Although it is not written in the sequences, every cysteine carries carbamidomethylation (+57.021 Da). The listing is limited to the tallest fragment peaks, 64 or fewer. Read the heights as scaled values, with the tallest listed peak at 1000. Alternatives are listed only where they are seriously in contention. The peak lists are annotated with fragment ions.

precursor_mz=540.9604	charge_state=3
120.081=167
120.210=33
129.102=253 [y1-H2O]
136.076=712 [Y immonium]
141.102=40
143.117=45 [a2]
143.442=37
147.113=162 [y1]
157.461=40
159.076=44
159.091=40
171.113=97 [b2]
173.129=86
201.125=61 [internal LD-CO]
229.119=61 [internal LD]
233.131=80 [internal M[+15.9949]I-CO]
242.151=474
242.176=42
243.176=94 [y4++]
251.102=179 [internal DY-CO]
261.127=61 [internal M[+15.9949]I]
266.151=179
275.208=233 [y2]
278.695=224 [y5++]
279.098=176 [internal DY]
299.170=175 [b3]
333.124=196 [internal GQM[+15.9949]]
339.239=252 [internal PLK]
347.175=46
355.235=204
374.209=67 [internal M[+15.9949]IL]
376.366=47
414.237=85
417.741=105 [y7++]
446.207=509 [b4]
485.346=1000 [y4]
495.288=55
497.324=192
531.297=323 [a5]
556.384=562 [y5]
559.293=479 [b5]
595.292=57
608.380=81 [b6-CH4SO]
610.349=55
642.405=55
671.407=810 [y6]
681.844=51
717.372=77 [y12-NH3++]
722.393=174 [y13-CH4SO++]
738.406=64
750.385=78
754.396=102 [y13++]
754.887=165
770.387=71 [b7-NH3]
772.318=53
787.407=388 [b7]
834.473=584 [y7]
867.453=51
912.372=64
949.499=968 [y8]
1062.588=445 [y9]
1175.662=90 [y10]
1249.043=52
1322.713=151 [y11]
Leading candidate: LGQM[+15.9949]ILDYDAPLKK
Confidence in the match: 99%
Modified residues: oxidation on M4
Matched intensity: 80%
Cleavages seen: 12 of 13
Order not shown by the fragments: P11-L12

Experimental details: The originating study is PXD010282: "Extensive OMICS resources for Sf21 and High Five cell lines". Species in the dataset: Spodoptera frugiperda and Trichoplusia ni. Sample details: strain: High Five; material: cells; extract: tryptic peptides, high pH reversed-phase prefractionated; method: MaxQuant Andromeda peak list, HCD FTMS. Proteins were proteolysed with trypsin. Fragments with a clear isotope pattern were recalculated as singly charged ions.